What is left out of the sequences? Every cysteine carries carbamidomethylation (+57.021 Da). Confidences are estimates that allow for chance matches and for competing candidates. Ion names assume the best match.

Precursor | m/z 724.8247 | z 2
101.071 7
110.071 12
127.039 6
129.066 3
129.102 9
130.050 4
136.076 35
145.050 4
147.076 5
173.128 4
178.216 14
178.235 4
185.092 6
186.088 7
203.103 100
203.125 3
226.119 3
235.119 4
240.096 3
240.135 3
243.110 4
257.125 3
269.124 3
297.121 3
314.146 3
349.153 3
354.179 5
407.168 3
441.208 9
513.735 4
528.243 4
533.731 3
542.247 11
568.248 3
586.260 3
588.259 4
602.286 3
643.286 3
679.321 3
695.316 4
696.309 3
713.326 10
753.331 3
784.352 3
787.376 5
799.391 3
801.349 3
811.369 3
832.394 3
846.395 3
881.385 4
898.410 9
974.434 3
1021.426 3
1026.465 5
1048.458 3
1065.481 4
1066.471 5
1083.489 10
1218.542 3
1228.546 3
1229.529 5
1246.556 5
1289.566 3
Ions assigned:
203.10: y2+ +PS
185.09: b2+ +SP
441.21: b4+ +QQ
528.24: b5+ +S
713.33: b7+ +GQ
898.41: b9+ +GQ
1026.47: b10+ +Q
1083.49: b11+ +G
1246.56: b12+ +Y
695.32: b7-H2O+
753.33: b8-NH3+
881.39: b9-NH3+
1065.48: b11-H2O+
1066.47: b11-NH3+
1228.55: b12-H2O+
1229.53: b12-NH3+
186.09: internal GQ
226.12: internal PQ
243.11: internal GQG
257.13: internal QQ
314.15: internal QGQ
349.15: internal QGY
354.18: internal PQQ
101.07: imm(Q)
136.08: imm(Y)
Candidate peptides: {"SPQQSGQGQQGYPS": 0.99}
Formula: C59H89N19O24
Calculated mass: 1447.6328 Da
Mass error: +1.4 ppm
Matched intensity: 61%
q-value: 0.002
Order not fixed by the main ion series: S1-P2, G6-Q7, G8-Q9, P13-S14

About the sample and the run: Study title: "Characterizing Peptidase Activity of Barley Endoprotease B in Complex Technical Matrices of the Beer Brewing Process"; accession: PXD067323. Species in the dataset: Hordeum vulgare subsp. vulgare and Komagataella phaffii. Enzyme: none (no digestion step). The fragmentation method was HCD, and the measurements were made on Orbitrap Fusion Lumos.